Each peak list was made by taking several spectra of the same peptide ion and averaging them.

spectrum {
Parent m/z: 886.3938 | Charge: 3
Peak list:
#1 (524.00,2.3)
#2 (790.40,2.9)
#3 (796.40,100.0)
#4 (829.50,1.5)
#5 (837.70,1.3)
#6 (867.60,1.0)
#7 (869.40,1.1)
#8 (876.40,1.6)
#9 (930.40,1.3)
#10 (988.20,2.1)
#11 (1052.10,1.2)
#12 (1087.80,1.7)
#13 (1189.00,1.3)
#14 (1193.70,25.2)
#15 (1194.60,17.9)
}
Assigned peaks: 524.00 [y9^2] | 988.20 [y18^2] | 1193.70 [y22^2] | 796.40 [y22^3] | 869.40 [b9]
ID: DGVPDAQDAENTQAAQPEESRSEGR - good, 90%
Modified residues: none
Share of listed intensity explained: 80%
Bonds covered: 4 of 24
Protein's organism: Rattus norvegicus

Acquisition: The biological source of the sample is Rattus norvegicus. Fragment ions were generated by CID. Fragment tolerance: 0.5 m/z.